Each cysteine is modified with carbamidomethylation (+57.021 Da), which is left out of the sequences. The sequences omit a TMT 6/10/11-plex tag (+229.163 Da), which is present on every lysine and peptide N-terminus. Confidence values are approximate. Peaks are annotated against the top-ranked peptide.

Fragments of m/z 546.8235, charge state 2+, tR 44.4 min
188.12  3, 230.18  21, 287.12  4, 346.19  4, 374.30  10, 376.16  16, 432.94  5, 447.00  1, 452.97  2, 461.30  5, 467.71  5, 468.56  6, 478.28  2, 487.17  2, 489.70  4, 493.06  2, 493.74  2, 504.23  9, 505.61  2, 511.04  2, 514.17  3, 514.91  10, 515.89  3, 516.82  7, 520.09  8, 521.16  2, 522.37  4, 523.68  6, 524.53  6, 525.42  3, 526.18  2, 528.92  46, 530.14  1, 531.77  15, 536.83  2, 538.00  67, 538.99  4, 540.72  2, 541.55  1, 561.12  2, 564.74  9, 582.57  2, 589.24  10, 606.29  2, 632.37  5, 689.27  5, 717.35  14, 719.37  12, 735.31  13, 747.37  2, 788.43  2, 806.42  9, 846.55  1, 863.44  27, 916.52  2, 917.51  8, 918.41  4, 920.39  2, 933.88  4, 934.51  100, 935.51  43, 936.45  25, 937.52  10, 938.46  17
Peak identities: 376.16 is y1 +K; 504.23 is y3 +AG; 632.37 is y4 +Q; 719.37 is y5 +S; 806.42 is y6 +S; 287.12 is b1 +G; 374.30 is b2 +S; 461.30 is b3 +S; 589.24 is b4 +Q; 717.35 is b6 +AG; 788.43 is y6-H2O; 346.19 is a2; 538.00 is precursor-H2O++
Rank 1: GSSQAGK 0.98
Modifications: only the fixed ones
Calculated mass: 1091.6341 Da
Intensity explained: 26%
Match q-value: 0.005
Protein match: Choline transporter-like protein (Slc44a2, A0A8L2QQY0)
Species: Rattus norvegicus
Measured neutral mass: 1091.632 Da
Stretches of unproven order: A5-G6

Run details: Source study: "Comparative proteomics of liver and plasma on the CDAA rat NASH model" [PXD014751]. The sample derives from Rattus norvegicus. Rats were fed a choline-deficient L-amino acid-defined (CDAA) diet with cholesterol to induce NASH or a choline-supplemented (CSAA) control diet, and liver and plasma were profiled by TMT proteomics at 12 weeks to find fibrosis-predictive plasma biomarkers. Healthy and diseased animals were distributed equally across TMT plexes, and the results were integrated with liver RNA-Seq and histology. Conditions of this sample: strain: Han Wistar (RjHan:WI); time: 12 weeks on diet; diet: CDAA and CSAA animals mixed in one TMT plex. Digest: trypsin. For these measurements the instrument was Orbitrap Fusion Lumos and fragmentation was done by CID. Fragments were measured at unit resolution, so match them within 0.5 m/z.